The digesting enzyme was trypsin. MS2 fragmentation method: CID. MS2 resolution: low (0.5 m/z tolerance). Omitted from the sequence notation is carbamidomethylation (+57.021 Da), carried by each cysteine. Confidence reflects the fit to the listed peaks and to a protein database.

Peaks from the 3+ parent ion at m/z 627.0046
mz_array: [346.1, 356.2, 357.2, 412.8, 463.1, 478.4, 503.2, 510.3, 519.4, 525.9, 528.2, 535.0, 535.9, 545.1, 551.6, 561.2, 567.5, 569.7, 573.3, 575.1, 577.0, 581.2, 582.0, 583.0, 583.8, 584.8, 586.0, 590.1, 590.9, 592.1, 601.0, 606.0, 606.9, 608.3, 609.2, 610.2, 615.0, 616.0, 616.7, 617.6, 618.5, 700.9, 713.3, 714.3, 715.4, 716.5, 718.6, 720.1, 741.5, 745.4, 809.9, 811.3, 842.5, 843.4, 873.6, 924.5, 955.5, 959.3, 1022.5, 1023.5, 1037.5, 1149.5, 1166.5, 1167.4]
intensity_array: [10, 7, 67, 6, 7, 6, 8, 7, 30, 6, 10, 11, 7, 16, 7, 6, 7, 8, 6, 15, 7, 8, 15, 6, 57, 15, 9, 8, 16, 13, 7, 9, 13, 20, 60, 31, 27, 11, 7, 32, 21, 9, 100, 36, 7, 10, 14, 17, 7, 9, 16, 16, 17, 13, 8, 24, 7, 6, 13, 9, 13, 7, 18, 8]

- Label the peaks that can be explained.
  503.2 y4; 713.3 y6; 357.2 y6++; 842.5 y7; 955.5 y8; 478.4 y8++; 535.0 y9++; 561.2 b4; 811.3 b6; 924.5 b7; 1037.5 b8; 519.4 b8++; 1166.5 b9; 583.8 b9++; 745.4 b12++; 412.8 y7-H2O++; 525.9 y9-H2O++; 510.3 b8-H2O++; 809.9 y13++ or b13++; 714.3 y6 isotope; 1167.4 b9 isotope

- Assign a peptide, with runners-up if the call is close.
  FLWNSYLLEPLIENK (prob. 99%)

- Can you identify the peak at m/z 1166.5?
  What appears at m/z 1166.5 is b9, namely the first 9 residues (FLWNSYLLE), charge 1+.

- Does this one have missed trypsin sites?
  No site was missed.

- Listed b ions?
  b4, b6, b7, b8, b9 and b12.